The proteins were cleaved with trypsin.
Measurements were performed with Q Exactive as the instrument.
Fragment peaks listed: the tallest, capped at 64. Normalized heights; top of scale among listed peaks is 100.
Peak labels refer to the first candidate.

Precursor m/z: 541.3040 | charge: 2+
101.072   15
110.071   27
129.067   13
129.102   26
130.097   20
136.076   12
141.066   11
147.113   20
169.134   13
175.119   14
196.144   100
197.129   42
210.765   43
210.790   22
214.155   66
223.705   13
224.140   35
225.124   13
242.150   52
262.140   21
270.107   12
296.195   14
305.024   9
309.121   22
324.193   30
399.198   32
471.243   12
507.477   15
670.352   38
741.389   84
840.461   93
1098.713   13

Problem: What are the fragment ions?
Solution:
101.072  a1
110.071  H immonium
129.102  y1-H2O
147.113  y1
214.155  a2
224.140  b2-H2O
225.124  b2-NH3
242.150  b2
262.140  y2
324.193  b3-NH3
399.198  y3
670.352  y6
741.389  y7
840.461  y8

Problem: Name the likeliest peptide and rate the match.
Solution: QLVASLAHDK (0.99)

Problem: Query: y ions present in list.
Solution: y1, y2, y3, y6, y7 and y8.

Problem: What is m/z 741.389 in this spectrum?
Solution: Peak at m/z 741.389, assigned y7: the last 7 residues (ASLAHDK), charge 1+.